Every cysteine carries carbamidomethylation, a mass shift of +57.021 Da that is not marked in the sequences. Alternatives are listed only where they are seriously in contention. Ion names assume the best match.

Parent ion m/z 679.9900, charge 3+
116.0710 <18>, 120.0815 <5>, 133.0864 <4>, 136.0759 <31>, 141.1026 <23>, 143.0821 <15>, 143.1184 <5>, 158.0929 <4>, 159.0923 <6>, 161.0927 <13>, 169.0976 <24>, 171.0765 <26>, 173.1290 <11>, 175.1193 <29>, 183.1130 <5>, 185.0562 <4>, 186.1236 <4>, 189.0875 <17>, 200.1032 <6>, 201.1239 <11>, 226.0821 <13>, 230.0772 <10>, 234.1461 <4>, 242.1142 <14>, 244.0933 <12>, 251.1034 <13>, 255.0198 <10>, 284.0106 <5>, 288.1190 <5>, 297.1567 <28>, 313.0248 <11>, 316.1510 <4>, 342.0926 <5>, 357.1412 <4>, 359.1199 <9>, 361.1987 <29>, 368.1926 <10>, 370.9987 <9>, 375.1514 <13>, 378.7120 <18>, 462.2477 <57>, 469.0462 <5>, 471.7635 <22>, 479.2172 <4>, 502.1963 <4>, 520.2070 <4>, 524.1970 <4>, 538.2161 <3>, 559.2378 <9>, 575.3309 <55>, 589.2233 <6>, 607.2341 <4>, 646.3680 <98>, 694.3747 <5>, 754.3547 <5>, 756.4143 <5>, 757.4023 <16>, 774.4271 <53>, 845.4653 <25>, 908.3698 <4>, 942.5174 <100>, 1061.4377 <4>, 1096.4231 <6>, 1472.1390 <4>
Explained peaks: y1+ at 175.1193, y2+ at 361.1987, y3+ at 462.2477, y4+ at 575.3309, y5+ at 646.3680, y6+ at 774.4271, y7+ at 845.4653, y8+ at 942.5174, y8++ at 471.7635, b2+ at 189.0875, b4+ at 375.1514, b5+ at 538.2161, y1-NH3+ at 158.0929, y6-H2O+ at 756.4143, y6-NH3+ at 757.4023, y6-H2O++ at 378.7120, b2-H2O+ at 171.0765, b3-H2O+ at 242.1142, b4-H2O+ at 357.1412, b5-H2O+ at 520.2070, b6-H2O+ at 607.2341, a2+ at 161.0927, PA-CO internal at 141.1026, PA internal at 169.0976, SL-CO internal at 173.1290, SL-H2O internal at 183.1130, AQ internal at 200.1032, SL internal at 201.1239, NE-H2O internal at 226.0821, DN internal at 230.0772, NE internal at 244.0933, YS internal at 251.1034, TAD internal at 288.1190, PAQ internal at 297.1567, SLD internal at 316.1510, DNE internal at 359.1199, PAQA internal at 368.1926, DYSL internal at 479.2172, Imm-Y at 136.0759, Imm-W at 159.0923
Assignment: STADYSLDNEPAQALTWR [99%]
Modified residues: none | Precursor error: +2.1 ppm | Bonds covered: 11 of 17 | Source protein: Zinc finger and SCAN domain-containing protein 20 (ZSCAN20, P17040) | Position in protein: 286-303 | Protein's organism: Homo sapiens | Observed mass: 2036.948 Da | Residues whose order the peaks leave open: S1-T2, A3-D4, S6-E10

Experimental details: Sample species: Homo sapiens. Proteolysis: trypsin. Note that fragmentation was by HCD.